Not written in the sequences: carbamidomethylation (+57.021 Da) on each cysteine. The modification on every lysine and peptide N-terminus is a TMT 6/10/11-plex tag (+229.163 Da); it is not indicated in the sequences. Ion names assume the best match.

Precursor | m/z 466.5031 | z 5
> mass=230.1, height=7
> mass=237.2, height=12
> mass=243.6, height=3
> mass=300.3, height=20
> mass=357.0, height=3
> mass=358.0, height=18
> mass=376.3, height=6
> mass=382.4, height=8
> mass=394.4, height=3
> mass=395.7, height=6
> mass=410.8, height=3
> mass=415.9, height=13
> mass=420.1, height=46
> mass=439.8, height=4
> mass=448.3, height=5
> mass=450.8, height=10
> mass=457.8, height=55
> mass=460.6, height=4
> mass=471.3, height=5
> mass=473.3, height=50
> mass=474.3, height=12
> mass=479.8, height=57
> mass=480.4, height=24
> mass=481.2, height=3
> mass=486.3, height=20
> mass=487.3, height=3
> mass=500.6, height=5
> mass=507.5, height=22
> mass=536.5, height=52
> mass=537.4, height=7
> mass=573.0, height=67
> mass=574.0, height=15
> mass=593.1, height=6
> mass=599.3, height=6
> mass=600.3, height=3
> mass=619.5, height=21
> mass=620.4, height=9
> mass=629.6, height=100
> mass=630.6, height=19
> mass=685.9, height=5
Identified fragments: {"376.3": "y1+ +K", "473.3": "y2+ +P", "237.2": "y2++", "415.9": "y3++ +K", "479.8": "y4++ +Q", "536.5": "y5++ +I", "593.1": "y6++ +I", "394.4": "b3++ +VKT", "507.5": "b5++ +PE", "573.0": "b6++ +M", "629.6": "b7++ +I", "685.9": "b8++ +I", "619.5": "b10+++ +QK", "474.3": "y2+ isotope"}
Possible peptides: {"VKTPEMIIQKPK": "99%"}
Precursor mass error: +0.2 ppm
Explained intensity: 58%
Cleavages seen: 8 of 11
Neutral mass: 2327.479 Da

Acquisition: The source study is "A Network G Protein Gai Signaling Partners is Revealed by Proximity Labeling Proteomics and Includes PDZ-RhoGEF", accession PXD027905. Material from Homo sapiens was analysed. Reduction with DTT, chloroacetamide alkylation, trypsin digestion, C18 desalting, TMT10plex labeling, pooled, high-pH reversed-phase fractionation into 8 fractions; nano-LC C18 50 cm, Orbitrap Fusion, multinotch SPS-MS3 quantitation. The enzyme used for digestion was trypsin. The spectra come from Orbitrap Fusion, and fragmentation was by CID. Fragment masses are of low resolution, good to about 0.5 m/z.